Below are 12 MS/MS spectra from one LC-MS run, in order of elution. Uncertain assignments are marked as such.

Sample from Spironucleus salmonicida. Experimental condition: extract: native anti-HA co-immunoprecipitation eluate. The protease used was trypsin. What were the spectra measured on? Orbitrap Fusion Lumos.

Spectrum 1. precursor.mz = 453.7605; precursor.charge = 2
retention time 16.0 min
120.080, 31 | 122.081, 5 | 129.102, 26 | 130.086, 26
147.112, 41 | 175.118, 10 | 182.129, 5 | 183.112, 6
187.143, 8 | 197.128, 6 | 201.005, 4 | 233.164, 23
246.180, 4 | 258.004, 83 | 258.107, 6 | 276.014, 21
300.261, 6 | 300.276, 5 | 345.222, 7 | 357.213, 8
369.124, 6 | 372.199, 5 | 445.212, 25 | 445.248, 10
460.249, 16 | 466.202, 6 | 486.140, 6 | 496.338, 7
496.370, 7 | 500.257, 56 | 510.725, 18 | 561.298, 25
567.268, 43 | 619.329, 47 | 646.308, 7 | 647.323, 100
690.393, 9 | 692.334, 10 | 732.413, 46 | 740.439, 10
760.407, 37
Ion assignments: immonium F at 120.080 | y_1-H2O at 129.102 | y_1-NH3 at 130.086 | y_1 at 147.112 | b_3 at 372.199 | precursor-NH3 2+ at 445.248 | b_4 at 500.257 | a_5 at 619.329 | b_5 at 647.323 | a_6 at 732.413 | b_6 at 760.407
Top candidate: NRTQFIK
Match probability: 0.70
Competing matches: another sequence or form (prob. 0.30)

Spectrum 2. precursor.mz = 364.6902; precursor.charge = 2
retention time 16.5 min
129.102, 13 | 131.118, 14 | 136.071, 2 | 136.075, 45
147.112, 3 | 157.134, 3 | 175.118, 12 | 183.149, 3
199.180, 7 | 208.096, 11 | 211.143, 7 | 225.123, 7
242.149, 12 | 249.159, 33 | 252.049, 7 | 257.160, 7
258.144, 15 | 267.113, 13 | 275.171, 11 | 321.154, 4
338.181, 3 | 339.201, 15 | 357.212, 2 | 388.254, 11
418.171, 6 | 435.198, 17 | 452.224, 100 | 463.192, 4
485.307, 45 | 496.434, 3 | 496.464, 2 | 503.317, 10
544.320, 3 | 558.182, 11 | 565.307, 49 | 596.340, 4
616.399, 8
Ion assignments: nothing assigned
Top candidate: unassigned

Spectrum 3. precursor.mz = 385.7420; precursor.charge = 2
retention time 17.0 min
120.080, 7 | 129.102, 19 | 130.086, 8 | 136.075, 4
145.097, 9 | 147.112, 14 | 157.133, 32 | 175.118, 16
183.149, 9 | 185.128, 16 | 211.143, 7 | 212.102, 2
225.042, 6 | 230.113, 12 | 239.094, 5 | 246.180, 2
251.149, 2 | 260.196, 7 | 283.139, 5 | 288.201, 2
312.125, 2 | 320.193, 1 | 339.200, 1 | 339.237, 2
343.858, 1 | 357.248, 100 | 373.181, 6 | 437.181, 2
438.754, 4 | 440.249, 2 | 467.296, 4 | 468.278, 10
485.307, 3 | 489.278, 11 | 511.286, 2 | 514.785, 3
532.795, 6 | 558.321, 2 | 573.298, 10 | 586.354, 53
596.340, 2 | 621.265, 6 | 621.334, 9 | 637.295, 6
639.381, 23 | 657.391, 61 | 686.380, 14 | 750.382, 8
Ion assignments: y_1-H2O at 129.102 | y_1-NH3 at 130.086 | y_1 at 147.112 | a_2 at 157.133 | internal PL-CO at 183.149 | b_2 at 185.128 | internal PL at 211.143 | internal TQ-H2O at 212.102 | internal TQ at 230.113 | y_2 at 260.196 | y_6-H2O 2+ at 320.193 | internal QPL at 339.200 | y_3-H2O at 339.237 | y_3 at 357.248 | internal TQPL at 440.249 | y_4-H2O at 467.296 | y_4-NH3 at 468.278 | y_4 at 485.307 | b_5 at 511.286 | y_5 at 586.354 | y_6-H2O at 639.381 | y_6 at 657.391
Top candidate: LATQPLK
Match probability: 0.98
Backbone bonds with an ion: 6 of 6 | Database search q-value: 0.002

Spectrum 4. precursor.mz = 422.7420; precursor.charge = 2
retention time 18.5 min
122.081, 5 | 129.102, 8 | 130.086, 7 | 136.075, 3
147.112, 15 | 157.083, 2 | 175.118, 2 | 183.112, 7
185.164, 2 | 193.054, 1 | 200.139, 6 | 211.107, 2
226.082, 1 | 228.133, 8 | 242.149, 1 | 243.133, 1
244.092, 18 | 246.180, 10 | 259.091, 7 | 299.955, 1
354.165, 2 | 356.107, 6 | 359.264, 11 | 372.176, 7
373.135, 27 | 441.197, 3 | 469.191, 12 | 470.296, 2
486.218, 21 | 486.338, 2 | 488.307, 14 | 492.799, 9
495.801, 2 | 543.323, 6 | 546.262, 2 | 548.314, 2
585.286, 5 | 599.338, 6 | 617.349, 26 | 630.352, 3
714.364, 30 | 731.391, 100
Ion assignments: y_1-H2O at 129.102 | y_1-NH3 at 130.086 | y_1 at 147.112 | a_2 at 200.139 | b_2-NH3 at 211.107 | internal NE-H2O at 226.082 | b_2 at 228.133 | internal EL at 243.133 | internal NE at 244.092 | y_2 at 246.180 | internal EE at 259.091 | internal EEL-H2O at 354.165 | y_3 at 359.264 | internal EEL at 372.176 | internal NEE at 373.135 | b_4-NH3 at 469.191 | y_4-H2O at 470.296 | b_4 at 486.218 | y_4 at 488.307 | y_5-H2O at 599.338 | y_5 at 617.349 | y_6-NH3 at 714.364 | y_6 at 731.391
Top candidate: INEELVK
Match probability: 0.95
Backbone bonds with an ion: 6 of 6 | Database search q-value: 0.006

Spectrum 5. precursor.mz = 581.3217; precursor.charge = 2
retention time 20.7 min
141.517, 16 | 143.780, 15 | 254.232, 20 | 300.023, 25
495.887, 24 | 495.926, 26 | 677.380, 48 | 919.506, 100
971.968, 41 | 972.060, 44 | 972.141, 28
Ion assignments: y_6 at 677.380 | y_8 at 919.506
Top candidate: EIEISDLKSK
Match probability: 0.60
Competing matches: another sequence or form (prob. 0.40)

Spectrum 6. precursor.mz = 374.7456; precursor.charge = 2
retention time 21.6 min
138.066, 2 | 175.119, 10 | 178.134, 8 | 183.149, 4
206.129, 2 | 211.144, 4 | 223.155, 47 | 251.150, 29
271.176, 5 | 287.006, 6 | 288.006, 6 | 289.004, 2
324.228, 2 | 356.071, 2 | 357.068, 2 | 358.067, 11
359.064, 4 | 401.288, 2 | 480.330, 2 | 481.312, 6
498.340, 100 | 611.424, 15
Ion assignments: nothing assigned
Top candidate: unassigned

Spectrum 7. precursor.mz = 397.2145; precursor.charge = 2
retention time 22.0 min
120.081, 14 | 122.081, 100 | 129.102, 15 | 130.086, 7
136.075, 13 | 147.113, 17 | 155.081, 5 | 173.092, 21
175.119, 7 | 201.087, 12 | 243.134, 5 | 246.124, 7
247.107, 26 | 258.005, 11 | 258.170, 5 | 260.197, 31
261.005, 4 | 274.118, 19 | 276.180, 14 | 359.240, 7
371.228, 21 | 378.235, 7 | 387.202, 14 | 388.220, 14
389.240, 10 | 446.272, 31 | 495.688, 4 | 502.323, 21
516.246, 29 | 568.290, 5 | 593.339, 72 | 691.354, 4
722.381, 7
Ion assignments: immonium F at 120.081 | a_2 at 173.092 | y_1 at 175.119 | b_2 at 201.087 | y_3 at 359.240 | y_4 at 446.272 | y_5 at 593.339 | y_6 at 722.381
Top candidate: AEFSLAR
Match probability: 0.95
Backbone bonds with an ion: 5 of 6 | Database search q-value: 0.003

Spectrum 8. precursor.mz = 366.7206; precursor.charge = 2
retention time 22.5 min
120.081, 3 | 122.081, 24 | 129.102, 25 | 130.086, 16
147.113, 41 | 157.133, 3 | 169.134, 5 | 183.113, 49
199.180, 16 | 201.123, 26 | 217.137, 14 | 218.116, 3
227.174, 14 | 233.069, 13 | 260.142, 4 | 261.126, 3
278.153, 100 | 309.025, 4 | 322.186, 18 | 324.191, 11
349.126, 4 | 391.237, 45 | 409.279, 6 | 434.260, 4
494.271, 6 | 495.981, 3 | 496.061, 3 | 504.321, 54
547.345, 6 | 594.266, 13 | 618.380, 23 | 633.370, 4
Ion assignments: nothing assigned
Top candidate: none found

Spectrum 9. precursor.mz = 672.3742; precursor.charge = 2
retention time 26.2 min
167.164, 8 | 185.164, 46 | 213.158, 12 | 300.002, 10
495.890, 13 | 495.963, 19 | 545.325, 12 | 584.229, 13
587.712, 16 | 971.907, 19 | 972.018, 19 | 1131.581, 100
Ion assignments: a_2 at 185.164 | b_2 at 213.158 | y_5 at 545.325 | y_11 at 1131.581
Top candidate: IVSGEAEIGEIVK
Match probability: 0.60
Competing matches: another sequence or form (prob. 0.40)

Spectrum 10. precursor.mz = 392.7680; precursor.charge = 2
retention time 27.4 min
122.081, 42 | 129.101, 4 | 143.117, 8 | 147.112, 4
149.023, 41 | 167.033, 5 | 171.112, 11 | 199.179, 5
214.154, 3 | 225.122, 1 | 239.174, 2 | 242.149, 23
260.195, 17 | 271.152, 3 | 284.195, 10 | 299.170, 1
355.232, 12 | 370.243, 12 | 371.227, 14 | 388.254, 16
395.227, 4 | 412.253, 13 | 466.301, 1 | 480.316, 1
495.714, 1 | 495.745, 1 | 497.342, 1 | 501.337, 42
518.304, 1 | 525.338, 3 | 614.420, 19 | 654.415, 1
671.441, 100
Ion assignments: y_1-H2O at 129.101 | a_2 at 143.117 | y_1 at 147.112 | b_2 at 171.112 | internal IQ-CO at 214.154 | internal IQ at 242.149 | y_2 at 260.195 | b_3 at 284.195 | internal IIQ at 355.232 | y_3-H2O at 370.243 | y_3-NH3 at 371.227 | y_3 at 388.254 | internal GIIQ at 412.253 | a_5 at 497.342 | y_4 at 501.337 | b_5 at 525.338 | y_5 at 614.420 | y_6-NH3 at 654.415 | y_6 at 671.441
Top candidate: LGIIQLK
Match probability: 0.90
Backbone bonds with an ion: 6 of 6 | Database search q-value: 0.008

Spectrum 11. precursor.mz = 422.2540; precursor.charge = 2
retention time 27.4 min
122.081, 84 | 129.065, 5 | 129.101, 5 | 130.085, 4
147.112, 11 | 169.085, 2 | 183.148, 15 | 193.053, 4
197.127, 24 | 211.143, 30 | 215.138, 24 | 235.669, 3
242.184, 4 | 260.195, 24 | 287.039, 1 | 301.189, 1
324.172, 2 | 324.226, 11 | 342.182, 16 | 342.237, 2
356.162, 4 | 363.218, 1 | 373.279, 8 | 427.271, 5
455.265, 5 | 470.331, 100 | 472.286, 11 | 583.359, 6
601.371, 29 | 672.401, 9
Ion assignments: y_1-H2O at 129.101 | y_1-NH3 at 130.085 | y_1 at 147.112 | internal PL-CO at 183.148 | internal PL at 211.143 | a_2 at 215.138 | y_4 2+ at 235.669 | y_2-H2O at 242.184 | y_2 at 260.195 | y_5 2+ at 301.189 | internal PLI at 324.226 | internal IMP at 342.182 | b_3-H2O at 356.162 | y_3 at 373.279 | internal IMPL at 455.265 | y_4 at 470.331 | y_5 at 601.371
Top candidate: EIMPLIK
Match probability: 0.90
Backbone bonds with an ion: 5 of 6 | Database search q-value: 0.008

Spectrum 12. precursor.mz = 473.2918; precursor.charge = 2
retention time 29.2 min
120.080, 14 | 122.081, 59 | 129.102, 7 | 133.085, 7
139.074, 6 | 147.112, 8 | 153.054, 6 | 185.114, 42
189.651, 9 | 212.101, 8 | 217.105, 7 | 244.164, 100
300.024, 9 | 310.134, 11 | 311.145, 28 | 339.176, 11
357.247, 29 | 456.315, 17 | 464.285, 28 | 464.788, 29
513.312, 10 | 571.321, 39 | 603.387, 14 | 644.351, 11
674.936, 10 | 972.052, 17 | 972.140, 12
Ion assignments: immonium F at 120.080 | y_1-H2O at 129.102 | y_1 at 147.112 | b_2-H2O at 212.101 | y_2 at 244.164 | y_3 at 357.247 | y_4 at 456.315 | precursor-H2O 2+ at 464.285 | precursor-H2O 2+ isotope at 464.788 | b_5-H2O at 571.321 | y_5 at 603.387
Top candidate: QTLFVLPK
Match probability: 0.95
Backbone bonds with an ion: 5 of 7 | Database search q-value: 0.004